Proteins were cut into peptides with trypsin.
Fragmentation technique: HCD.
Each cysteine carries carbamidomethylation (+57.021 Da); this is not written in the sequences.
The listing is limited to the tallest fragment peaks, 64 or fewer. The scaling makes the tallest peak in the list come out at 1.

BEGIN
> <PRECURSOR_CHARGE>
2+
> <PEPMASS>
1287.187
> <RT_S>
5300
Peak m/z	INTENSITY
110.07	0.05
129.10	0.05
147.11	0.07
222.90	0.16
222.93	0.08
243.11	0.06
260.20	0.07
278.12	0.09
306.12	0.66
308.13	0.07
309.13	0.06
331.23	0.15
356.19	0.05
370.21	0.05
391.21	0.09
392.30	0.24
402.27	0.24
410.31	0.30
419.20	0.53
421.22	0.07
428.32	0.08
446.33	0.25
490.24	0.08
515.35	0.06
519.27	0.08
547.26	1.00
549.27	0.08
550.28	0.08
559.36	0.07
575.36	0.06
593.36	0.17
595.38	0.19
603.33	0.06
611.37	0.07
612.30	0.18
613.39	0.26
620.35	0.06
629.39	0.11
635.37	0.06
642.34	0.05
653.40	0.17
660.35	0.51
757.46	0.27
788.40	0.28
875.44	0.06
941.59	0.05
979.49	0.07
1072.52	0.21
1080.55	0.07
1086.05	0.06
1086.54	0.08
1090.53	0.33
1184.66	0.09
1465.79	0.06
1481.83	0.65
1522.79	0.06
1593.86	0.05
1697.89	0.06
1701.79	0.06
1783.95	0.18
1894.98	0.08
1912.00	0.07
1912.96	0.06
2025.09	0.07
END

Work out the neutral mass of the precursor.
Result 2572.359 Da; calc: (m/z − 1.00728) × 2.

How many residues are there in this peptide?
Residues: 23.

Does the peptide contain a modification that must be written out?
Yes. To report: acetylation on the N-terminus.

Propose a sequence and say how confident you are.
(ac)-QHLQIQSSQPSLNEAIQNLAAIK
Reliability: very strong, 99%

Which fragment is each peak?
y14+ at 1481.83; y7+ at 757.46; y4+ at 402.27; y17+ at 1783.95; int(PSLNEA) at 612.30; y3+ at 331.23; y6+ at 629.39; y11+ at 1184.66; b19++ at 1086.54; b4+ at 549.27; y18-NH3+ at 1894.98; b2+ at 308.13; y18+ at 1912.00; y19+ at 2025.09; b3+ at 421.22; y2+ at 260.20; y1+ at 147.11; y5+ at 515.35; y1-H2O+ at 129.10; y9+ at 941.59; H immonium at 110.07; int(IQN) at 356.19

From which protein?
Glycine N-acyltransferase (GLYAT, Q6IB77), residues 100 to 122.

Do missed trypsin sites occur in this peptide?
Count: 0.